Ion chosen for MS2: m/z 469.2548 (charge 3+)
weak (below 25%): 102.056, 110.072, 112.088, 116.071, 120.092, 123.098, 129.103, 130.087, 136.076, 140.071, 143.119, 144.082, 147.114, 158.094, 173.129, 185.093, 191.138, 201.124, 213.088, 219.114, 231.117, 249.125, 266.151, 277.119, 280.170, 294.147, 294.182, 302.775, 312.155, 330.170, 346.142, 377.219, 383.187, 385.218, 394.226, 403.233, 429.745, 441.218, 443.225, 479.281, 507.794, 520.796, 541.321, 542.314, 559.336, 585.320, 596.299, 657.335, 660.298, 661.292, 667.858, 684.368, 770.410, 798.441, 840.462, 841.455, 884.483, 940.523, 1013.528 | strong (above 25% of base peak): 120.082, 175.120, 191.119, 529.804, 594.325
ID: AFETVAIDRLDR
ID confidence: favoured
Close rivals: AFETVALDRLDR (outside chance)
Leucine and isoleucine cannot be told apart here.
Labelled peaks, taking the likeliest candidate: y1 (175.120), y3 (403.233), y4 (559.336), y4++ (280.170), y6++ (394.226), y7++ (429.745), y8++ (479.281), y9++ (529.804), y10++ (594.325), y11++ (667.858), b2 (219.114), y1-NH3 (158.094), y3-H2O (385.218), y4-H2O (541.321), y5-NH3 (657.335), y7-NH3 (841.455), y8-NH3 (940.523), y9-H2O++ (520.796), y10-H2O++ (585.320), a2 (191.119), TV-CO internal (173.129), TV internal (201.124), FE-CO internal (249.125), FE internal (277.119), ETV-H2O internal (312.155), ETV internal (330.170), imm E (102.056), imm R-NH3 (112.088), imm F (120.082)

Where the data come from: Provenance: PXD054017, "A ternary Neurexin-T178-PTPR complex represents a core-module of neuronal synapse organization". Species in the dataset: Mus musculus and Rattus norvegicus. Proteolytic enzyme: trypsin. The method of fragmentation was HCD.